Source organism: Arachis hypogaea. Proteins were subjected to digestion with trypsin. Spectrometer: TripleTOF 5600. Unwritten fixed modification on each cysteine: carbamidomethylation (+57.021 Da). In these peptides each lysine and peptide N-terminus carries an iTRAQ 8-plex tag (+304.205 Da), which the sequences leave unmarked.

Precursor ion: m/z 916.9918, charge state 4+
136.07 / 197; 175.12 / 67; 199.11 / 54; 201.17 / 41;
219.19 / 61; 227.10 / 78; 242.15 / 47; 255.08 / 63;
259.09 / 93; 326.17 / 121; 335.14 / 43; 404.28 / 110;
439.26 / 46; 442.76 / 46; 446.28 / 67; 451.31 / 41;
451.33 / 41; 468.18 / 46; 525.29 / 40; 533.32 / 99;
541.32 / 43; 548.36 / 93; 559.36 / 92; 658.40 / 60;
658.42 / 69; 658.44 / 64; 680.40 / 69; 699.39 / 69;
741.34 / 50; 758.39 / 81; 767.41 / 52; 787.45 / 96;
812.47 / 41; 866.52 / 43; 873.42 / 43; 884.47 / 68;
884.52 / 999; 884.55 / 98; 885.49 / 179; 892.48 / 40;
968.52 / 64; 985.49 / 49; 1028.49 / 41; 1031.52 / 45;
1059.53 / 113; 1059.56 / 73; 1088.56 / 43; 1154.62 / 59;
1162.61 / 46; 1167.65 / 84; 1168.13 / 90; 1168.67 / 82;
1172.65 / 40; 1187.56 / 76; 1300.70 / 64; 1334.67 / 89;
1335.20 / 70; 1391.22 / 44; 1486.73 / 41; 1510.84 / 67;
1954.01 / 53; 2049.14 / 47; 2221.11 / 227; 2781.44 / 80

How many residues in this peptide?
It has 29 residues.

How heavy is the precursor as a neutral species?
The neutral mass is 3663.938 Da, from (m/z − 1.00728) × 4.

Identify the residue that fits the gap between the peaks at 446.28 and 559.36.
A gap of 113.08 fits leucine or isoleucine (L/I), residue mass 113.08.

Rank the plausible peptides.
VEFSYELQILNLSHNEIYGNIPEVLTAVR
Conf.: very high
Lower-ranked matches: none close

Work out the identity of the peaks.
y1 175.12; y4 446.28; y5 559.36; y6 658.42; y7 787.45; y8 884.52; y8^2 442.76; y11 1168.67; b1 404.28; b2 533.32; b3 680.40; b4 767.41; b6 1059.53; b8 1300.70; b16 2221.11; b20^2 1334.67; b21 2781.44; b21^2 1391.22; y8-18 866.52; b7-18 1154.62; internal-PEV 326.17; internal-IPEV 439.26; Imm-Y 136.07

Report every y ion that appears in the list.
y1, y4, y5, y6, y7, y8 and y11.